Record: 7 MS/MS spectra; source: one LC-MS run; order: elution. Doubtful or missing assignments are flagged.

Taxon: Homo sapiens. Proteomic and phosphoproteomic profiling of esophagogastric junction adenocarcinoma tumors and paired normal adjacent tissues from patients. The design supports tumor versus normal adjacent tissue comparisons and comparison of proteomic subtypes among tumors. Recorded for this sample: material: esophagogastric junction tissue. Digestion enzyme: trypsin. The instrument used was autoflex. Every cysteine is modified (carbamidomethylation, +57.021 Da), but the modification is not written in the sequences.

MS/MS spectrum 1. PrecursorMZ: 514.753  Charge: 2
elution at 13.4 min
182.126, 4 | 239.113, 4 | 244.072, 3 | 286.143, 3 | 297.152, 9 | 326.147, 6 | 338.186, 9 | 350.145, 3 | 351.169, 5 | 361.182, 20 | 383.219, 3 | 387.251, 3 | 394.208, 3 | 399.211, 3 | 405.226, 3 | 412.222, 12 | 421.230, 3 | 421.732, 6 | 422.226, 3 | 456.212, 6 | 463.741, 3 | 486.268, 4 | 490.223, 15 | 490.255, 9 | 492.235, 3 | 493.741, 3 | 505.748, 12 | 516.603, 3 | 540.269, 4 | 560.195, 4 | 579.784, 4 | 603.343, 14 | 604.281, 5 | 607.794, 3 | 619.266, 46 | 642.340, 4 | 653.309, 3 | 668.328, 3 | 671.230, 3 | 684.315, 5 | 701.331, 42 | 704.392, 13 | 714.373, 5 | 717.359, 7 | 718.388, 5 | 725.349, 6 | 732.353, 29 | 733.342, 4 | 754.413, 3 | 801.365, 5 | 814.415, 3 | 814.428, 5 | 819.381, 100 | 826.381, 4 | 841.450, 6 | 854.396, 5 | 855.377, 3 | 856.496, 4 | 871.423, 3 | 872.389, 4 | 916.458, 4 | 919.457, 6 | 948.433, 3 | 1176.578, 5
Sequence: no confident match

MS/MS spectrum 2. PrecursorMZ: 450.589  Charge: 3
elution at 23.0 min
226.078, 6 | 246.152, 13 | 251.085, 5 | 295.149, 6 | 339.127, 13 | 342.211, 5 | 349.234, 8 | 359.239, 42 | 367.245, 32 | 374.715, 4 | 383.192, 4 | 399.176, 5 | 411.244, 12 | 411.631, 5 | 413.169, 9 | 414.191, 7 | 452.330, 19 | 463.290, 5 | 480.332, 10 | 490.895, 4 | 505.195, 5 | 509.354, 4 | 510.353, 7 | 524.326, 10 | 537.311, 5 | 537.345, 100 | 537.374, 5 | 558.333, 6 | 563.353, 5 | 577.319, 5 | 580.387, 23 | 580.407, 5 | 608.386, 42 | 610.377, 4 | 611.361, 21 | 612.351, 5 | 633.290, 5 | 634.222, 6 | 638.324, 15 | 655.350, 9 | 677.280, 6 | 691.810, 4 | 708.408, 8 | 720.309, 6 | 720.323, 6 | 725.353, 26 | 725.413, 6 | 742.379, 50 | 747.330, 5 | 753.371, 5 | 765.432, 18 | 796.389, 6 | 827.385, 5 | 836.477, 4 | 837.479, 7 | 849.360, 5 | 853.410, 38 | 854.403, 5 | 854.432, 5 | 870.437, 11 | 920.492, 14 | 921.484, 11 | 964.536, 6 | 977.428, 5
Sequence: RPLLGASN(-nh3)QALAR - likely
Ion assignments:
- y2, 246.152
- y3-NH3, 342.211
- b3-H2O, 349.234
- y3, 359.239
- b3, 367.245
- a4, 452.330
- b4, 480.332
- a5, 509.354
- b5, 537.345
- y5, 558.333
- a6, 580.387
- b6, 608.386
- y6-NH3, 638.324
- y6, 655.350
- y7-NH3, 725.353
- y7, 742.379
- y8-NH3, 796.389
- y9-NH3, 853.410
- y9, 870.437
- b9, 920.492

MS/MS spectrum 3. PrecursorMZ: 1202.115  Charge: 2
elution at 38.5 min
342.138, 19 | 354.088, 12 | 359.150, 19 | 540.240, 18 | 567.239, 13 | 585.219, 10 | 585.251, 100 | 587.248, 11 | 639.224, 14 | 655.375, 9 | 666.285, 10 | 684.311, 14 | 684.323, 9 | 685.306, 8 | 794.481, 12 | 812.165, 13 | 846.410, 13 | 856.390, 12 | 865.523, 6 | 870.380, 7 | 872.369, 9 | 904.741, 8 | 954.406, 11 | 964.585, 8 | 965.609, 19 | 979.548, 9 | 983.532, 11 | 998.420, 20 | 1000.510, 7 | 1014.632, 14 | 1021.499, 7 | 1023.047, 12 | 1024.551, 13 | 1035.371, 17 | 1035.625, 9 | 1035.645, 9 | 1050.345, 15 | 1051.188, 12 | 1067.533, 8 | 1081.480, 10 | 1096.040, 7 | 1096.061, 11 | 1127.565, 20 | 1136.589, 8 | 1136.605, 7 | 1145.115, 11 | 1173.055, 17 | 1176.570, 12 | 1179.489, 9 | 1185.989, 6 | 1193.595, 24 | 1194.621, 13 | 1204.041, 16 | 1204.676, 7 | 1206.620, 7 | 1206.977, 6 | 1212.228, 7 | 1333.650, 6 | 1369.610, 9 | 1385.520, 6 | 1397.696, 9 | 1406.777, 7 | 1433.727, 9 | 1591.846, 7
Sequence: VLRPQVTAVAQQNQGEVPEPQD - probable
Ion assignments:
- y3, 359.150
- y5-H2O, 567.239
- y5, 585.251
- y6, 684.323
- b7, 794.481
- b8, 865.523
- y8, 870.380
- b9, 964.585
- b19^2+, 1023.047
- b10, 1035.625
- y20^2+, 1096.040
- prec-NH3^2+, 1193.595

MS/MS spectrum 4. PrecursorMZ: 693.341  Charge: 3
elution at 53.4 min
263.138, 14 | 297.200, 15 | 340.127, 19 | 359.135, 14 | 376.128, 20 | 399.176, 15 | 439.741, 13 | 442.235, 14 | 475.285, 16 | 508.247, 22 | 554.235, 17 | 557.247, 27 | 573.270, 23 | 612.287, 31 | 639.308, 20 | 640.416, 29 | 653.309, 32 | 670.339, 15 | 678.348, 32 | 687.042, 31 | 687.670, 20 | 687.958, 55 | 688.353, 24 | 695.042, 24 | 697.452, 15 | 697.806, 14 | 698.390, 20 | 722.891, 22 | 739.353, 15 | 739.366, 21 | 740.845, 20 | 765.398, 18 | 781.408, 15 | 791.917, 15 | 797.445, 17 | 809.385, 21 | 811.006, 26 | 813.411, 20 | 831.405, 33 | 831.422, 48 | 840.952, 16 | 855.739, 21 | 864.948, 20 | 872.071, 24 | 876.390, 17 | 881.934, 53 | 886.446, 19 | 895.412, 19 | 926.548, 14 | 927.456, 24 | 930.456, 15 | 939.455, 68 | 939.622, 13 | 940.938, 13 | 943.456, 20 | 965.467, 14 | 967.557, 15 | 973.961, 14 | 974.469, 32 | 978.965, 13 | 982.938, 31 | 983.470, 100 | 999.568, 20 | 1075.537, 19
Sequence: ISN(deam)TAISISDHTALAQFCK - confident
Ion assignments:
- internal SDH, 340.127
- y11^2+, 639.308
- y5, 653.309
- b7-H2O, 670.339
- prec-NH3^3+, 687.670
- b7, 688.353
- y13^2+, 739.353
- y15^2+, 831.422
- y16^2+, 881.934
- b17^2+, 886.446
- y17-H2O^2+, 930.456
- y17^2+, 939.455
- y18-H2O^2+, 973.961
- y18-NH3^2+, 974.469
- y9, 1075.537

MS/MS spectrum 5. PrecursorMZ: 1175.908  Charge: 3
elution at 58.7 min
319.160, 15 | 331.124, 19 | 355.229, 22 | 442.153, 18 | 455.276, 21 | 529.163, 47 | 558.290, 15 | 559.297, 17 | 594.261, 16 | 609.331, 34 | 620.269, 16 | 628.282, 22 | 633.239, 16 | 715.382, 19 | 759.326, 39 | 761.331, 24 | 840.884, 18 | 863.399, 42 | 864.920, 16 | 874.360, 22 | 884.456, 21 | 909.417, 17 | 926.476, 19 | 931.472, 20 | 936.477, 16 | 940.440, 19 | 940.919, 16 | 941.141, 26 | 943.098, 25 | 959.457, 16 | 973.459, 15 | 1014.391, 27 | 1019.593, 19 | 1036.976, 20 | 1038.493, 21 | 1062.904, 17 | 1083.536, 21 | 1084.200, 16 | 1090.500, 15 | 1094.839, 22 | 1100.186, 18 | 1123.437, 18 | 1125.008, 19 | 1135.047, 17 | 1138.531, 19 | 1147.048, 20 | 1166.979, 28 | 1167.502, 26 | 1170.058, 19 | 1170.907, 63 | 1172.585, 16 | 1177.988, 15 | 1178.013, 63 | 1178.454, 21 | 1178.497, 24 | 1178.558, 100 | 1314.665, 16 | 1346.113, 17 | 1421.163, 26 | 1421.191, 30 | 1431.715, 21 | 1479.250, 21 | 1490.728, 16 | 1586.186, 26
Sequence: LLQDSGAPDGTLNIIHGQHEAVNFICDHPDIK picked at isotope +1 - unlikely; LLQDSGAPDGTLN(deam)IIHGQHEAVNFICDHPDIK - unlikely
Ion assignments (best match):
- b3, 355.229
- y5, 609.331
- y16^2+, 940.440
- b11-NH3, 1038.493
- y30^3+, 1100.186
- y20-H2O^2+, 1170.058
- y23^2+, 1314.665

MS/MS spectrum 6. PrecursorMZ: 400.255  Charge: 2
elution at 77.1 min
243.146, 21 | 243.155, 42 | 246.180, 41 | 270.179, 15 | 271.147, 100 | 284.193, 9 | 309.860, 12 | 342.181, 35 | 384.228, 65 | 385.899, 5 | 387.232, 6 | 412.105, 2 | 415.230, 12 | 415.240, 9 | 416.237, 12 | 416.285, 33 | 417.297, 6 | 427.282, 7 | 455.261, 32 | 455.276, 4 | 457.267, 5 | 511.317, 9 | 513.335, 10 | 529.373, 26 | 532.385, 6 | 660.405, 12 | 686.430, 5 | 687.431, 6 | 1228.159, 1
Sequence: (+26)-LMLAVVK - probable
Ion assignments:
- a2, 243.155
- y2, 246.180
- internal AVV, 270.179
- b2, 271.147
- b3, 384.228
- y4, 416.285
- b4, 455.276
- y5, 529.373
- y6, 660.405

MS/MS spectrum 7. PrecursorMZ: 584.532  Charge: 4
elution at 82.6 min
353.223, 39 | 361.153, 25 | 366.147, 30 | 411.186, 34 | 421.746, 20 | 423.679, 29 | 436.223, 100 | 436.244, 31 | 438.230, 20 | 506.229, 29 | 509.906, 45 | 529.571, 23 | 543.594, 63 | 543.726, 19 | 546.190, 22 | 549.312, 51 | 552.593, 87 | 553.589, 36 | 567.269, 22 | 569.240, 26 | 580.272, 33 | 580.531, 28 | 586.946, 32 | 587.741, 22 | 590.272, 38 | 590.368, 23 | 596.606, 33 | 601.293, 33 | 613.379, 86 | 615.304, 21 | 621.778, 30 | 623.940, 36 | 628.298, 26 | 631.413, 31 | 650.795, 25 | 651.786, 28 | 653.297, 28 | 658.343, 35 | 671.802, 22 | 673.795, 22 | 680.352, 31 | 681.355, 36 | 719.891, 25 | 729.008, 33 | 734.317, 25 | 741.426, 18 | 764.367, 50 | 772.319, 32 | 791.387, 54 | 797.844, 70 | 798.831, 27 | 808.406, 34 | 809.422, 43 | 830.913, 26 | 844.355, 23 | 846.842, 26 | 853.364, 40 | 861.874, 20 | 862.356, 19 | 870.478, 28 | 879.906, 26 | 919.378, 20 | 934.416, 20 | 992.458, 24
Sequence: RPVLFQEYLDIDQMIFNR + a calcium ion in place of two protons (+37.947 Da) (site open) - probable
Ion assignments:
- b3, 353.223
- y3, 436.223
- y4, 549.312
- prec-NH3^4+, 580.272
- b5, 613.379
- y10^2+, 651.786
- y5, 680.352
- b6, 741.426
- b12^2+, 764.367
- y6-NH3, 791.387
- y12^2+, 797.844
- y6, 808.406
- y13-NH3^2+, 853.364
- y13^2+, 861.874
- b7, 870.478